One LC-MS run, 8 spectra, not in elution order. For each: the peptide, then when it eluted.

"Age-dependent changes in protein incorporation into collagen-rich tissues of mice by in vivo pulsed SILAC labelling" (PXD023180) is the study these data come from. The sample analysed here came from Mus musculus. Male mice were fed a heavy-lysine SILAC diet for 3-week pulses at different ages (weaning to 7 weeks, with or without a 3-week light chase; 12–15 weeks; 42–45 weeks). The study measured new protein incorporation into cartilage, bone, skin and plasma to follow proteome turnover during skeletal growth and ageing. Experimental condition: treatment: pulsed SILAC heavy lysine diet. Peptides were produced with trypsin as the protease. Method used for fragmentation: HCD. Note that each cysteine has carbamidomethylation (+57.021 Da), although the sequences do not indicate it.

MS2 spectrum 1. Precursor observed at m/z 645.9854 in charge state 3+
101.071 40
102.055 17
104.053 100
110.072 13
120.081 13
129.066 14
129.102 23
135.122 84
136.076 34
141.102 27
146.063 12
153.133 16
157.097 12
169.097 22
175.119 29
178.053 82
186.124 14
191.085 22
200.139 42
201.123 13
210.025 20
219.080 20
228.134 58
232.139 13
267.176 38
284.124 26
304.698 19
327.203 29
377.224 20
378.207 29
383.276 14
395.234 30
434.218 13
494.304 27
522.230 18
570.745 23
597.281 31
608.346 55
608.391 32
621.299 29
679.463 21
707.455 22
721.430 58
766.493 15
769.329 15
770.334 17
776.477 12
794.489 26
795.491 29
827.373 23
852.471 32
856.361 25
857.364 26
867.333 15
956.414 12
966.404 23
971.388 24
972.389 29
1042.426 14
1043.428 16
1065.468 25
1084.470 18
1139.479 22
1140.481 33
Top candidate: MSMK(+6.02)EVDEQMLNVQNK(+6.02) [0.99]
Peaks accounted for:
153.133,y1
267.176,y2
395.234,y3
494.304,y4
608.346,y5
721.430,y6
852.471,y7
219.080,b2
827.373,b7
956.414,b8
1084.470,b9
135.122,y1-H2O
377.224,y3-H2O
378.207,y3-NH3
191.085,a2
327.203,internal-LNV
101.071,imm. Q
102.055,imm. E
104.053,imm. M
tR = 42.1 min

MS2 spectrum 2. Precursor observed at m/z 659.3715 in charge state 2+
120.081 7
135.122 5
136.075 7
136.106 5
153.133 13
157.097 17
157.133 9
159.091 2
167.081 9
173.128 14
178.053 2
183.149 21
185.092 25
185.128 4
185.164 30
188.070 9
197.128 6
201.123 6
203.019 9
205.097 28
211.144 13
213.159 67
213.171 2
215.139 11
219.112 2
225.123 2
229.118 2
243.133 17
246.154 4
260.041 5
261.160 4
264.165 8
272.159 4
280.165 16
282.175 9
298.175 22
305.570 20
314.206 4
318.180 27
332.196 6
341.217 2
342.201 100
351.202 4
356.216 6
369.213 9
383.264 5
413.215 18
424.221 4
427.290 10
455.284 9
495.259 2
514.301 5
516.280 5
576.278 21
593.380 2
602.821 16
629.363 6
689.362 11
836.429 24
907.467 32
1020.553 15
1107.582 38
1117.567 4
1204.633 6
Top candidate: LPSLAFLYMEK(+6.02) [0.90]
Peaks accounted for:
153.133,y1
282.175,y2
413.215,y3
576.278,y4
689.362,y5
836.429,y6
907.467,y7
1020.553,y8
1107.582,y9
1204.633,y10
602.821,y10 2+
211.144,b2
298.175,b3
629.363,b6
135.122,y1-H2O
136.106,y1-NH3
264.165,y2-H2O
280.165,b3-H2O
183.149,a2
272.159,internal-SLA
332.196,internal-LAF
369.213,internal-PSLA
424.221,internal-FLY
495.259,internal-AFLY
516.280,internal-PSLAF
120.081,imm. F
136.075,imm. Y
tR = 60.7 min

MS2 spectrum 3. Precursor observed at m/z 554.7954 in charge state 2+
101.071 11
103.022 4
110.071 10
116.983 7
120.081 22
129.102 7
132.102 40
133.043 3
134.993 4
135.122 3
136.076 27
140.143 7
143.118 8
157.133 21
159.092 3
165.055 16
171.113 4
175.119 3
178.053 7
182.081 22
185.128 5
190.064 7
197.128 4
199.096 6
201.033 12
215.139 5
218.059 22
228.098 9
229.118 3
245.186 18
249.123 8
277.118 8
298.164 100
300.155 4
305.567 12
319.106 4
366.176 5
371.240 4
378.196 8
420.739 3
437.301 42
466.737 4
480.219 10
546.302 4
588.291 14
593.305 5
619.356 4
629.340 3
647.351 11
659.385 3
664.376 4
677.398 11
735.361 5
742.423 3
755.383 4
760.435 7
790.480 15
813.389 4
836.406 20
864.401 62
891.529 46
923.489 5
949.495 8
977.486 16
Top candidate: GCTLRFELL [0.99]
Peaks accounted for:
132.102,y1
245.186,y2
677.398,y5
790.480,y6
891.529,y7
218.059,b2
319.106,b3
588.291,b5
735.361,b6
864.401,b7
977.486,b8
659.385,y5-H2O
190.064,a2
836.406,a7
949.495,a8
371.240,internal-TLR
546.302,internal-LRFE
120.081,imm. F
133.043,imm. C(cam)
tR = 53.7 min

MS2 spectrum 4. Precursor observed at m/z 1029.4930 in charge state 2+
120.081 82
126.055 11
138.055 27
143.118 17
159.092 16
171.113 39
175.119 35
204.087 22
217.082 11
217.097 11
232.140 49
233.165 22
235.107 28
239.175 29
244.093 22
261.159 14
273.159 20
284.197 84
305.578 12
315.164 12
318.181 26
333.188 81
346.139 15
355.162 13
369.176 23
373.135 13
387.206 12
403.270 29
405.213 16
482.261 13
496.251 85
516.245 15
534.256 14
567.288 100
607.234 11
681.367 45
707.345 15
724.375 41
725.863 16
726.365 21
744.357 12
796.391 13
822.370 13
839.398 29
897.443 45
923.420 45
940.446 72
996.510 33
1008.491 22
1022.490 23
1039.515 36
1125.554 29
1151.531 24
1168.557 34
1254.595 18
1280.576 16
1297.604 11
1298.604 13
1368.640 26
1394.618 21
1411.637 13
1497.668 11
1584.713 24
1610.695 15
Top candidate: IGIFSENEEVTDR(+0.98)AYTGR [0.90]
Peaks accounted for:
175.119,y1
232.140,y2
333.188,y3
496.251,y4
567.288,y5
724.375,y6
839.398,y7
940.446,y8
1039.515,y9
1168.557,y10
1297.604,y11
1411.637,y12
171.113,b2
284.197,b3
707.345,y6-NH3
822.370,y7-NH3
923.420,y8-NH3
1022.490,y9-NH3
1151.531,y10-NH3
1280.576,y11-NH3
1394.618,y12-NH3
1610.695,y14-NH3
744.357,b7-NH3
143.118,a2
217.082,internal-SE
217.097,internal-FS-H2O
233.165,internal-IF-CO
235.107,internal-FS
244.093,internal-EN
261.159,internal-IF
318.181,internal-GIF
373.135,internal-ENE
405.213,internal-GIFS
120.081,imm. F
1298.604,y11 13C
tR = 50.1 min

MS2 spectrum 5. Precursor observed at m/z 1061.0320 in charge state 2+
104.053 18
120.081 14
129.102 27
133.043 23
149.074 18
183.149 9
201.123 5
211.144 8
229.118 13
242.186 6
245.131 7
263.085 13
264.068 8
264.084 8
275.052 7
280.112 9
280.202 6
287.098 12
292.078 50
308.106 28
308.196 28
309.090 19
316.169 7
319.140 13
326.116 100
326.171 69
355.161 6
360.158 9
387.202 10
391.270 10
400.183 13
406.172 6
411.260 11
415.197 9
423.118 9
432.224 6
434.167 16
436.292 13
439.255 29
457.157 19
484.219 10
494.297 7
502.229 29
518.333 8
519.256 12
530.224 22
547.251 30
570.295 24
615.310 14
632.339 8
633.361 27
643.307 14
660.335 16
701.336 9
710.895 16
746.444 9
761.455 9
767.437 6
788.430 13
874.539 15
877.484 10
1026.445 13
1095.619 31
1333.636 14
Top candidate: LDGNFLKPPIPLDLMMCF [0.99]
Peaks accounted for:
326.116,y2
457.157,y3
1026.445,y8
1333.636,y11
229.118,b2
400.183,b4
547.251,b5
660.335,b6
788.430,b7
1095.619,b10
710.895,b13 2+
767.437,b14 2+
308.106,y2-H2O
530.224,b5-NH3
643.307,b6-NH3
201.123,a2
519.256,a5
632.339,a6
287.098,internal-DGN
308.196,internal-PPI
319.140,internal-GNF
326.171,internal-PLD
360.158,internal-DLM
423.118,internal-MMC
432.224,internal-GNFL
434.167,internal-DGNF
436.292,internal-LKPP
439.255,internal-IPLD
518.333,internal-PPIPL
570.295,internal-PLDLM
633.361,internal-PPIPLD
701.336,internal-PLDLMM
104.053,imm. M
120.081,imm. F
133.043,imm. C(cam)
tR = 78.7 min

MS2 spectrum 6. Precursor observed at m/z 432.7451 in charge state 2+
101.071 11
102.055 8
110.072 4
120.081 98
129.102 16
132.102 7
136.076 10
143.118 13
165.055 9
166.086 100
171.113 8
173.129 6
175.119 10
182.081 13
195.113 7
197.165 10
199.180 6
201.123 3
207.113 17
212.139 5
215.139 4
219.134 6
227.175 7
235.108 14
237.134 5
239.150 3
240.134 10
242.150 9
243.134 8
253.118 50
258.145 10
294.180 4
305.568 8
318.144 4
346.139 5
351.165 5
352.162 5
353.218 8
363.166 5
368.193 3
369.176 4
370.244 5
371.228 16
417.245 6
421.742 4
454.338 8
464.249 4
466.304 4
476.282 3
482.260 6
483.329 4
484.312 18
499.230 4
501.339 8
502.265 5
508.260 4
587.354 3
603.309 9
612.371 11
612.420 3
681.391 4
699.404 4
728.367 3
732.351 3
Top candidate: KQLLESF [0.90]
Peaks accounted for:
166.086,y1
253.118,y2
370.244,b3
483.329,b4
612.371,b5
699.404,b6
235.108,y2-H2O
239.150,b2-H2O
240.134,b2-NH3
353.218,b3-NH3
466.304,b4-NH3
681.391,b6-H2O
199.180,internal-LL-CO
215.139,internal-LE-CO
227.175,internal-LL
242.150,internal-QL
243.134,internal-LE
101.071,imm. Q
102.055,imm. E
120.081,imm. F
tR = 41.0 min

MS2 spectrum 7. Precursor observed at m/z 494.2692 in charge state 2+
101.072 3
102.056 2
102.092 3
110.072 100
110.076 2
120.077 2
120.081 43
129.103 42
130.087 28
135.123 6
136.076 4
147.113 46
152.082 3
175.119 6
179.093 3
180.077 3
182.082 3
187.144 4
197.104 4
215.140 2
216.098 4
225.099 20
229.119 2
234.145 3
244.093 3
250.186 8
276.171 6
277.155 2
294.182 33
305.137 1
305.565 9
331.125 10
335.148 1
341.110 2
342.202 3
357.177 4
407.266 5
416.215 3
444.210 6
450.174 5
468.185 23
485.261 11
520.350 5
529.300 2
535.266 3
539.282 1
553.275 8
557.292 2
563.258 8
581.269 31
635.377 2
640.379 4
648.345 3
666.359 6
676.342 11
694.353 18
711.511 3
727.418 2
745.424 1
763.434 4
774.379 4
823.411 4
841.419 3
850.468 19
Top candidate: HSQDLLFK [0.90]
Peaks accounted for:
147.113,y1
294.182,y2
407.266,y3
520.350,y4
635.377,y5
763.434,y6
850.468,y7
225.099,b2
468.185,b4
581.269,b5
694.353,b6
841.419,b7
129.103,y1-H2O
130.087,y1-NH3
276.171,y2-H2O
277.155,y2-NH3
745.424,y6-H2O
335.148,b3-H2O
450.174,b4-H2O
563.258,b5-H2O
676.342,b6-H2O
823.411,b7-H2O
197.104,a2
553.275,a5
666.359,a6
485.261,parent-H2O 2+
216.098,internal-SQ
229.119,internal-DL
244.093,internal-QD
331.125,internal-SQD
342.202,internal-DLL
357.177,internal-QDL
444.210,internal-SQDL
101.072,imm. Q
110.072,imm. H
120.081,imm. F
tR = 31.2 min

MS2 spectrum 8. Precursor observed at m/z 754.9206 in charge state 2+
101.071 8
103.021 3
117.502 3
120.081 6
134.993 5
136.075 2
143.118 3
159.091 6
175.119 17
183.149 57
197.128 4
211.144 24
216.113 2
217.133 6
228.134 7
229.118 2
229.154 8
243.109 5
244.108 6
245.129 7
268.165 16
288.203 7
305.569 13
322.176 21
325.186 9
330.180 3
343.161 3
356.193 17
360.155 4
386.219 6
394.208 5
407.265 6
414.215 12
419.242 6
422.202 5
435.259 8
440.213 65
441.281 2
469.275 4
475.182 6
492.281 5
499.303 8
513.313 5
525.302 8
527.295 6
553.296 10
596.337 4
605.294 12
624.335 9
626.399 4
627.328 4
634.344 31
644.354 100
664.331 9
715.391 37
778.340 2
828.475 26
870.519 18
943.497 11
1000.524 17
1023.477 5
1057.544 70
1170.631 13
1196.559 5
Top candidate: QIPLGGDLAPQMLR [0.90]
Peaks accounted for:
175.119,y1
288.203,y2
419.242,y3
644.354,y5
715.391,y6
828.475,y7
943.497,y8
1000.524,y9
1057.544,y10
1170.631,y11
634.344,y12 2+
627.328,y5-NH3
322.176,b3-NH3
435.259,b4-NH3
492.281,b5-NH3
664.331,b7-NH3
101.071,a1
183.149,internal-IP-CO
211.144,internal-IP
228.134,internal-LGG
229.118,internal-DL
268.165,internal-PLG
325.186,internal-PLGG
343.161,internal-LGGD
440.213,internal-PLGGD
553.296,internal-PLGGDL
tR = 70.8 min